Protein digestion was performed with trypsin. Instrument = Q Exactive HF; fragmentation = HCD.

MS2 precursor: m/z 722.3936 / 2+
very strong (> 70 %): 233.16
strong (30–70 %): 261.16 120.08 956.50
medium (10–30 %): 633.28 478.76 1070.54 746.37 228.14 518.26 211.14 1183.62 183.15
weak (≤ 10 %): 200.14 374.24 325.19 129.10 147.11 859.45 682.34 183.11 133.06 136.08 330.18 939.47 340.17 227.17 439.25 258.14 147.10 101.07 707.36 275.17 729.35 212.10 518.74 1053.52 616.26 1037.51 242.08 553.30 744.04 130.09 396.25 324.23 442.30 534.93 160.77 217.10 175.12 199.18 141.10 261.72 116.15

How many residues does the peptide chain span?
Residue count: 12.

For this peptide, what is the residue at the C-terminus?
K, lysine.

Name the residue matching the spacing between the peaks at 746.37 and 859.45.
Taking the difference yields 113.08, in agreement with leucine or isoleucine (L/I), residue mass 113.08.

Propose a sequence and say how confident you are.
FILNPLIDNEQK - 99%

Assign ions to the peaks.
  147.11 y1
  275.17 y2
  518.26 y4
  633.28 y5
  746.37 y6
  859.45 y7
  956.50 y8
  478.76 y8²⁺
  1070.54 y9
  261.16 b2
  374.24 b3
  129.10 y1-H2O
  130.09 y1-NH3
  258.14 y2-NH3
  616.26 y5-NH3
  729.35 y6-NH3
  939.47 y8-NH3
  1053.52 y9-NH3
  233.16 a2
  183.15 internal PL-CO
  199.18 internal IL-CO
  200.14 internal LN-CO
  211.14 internal PL
  212.10 internal NP
  227.17 internal IL
  228.14 internal LN
  324.23 internal PLI
  325.19 internal LNP
  439.25 internal PLID
  553.30 internal PLIDN
  682.34 internal PLIDNE
  101.07 immonium Q
  120.08 immonium F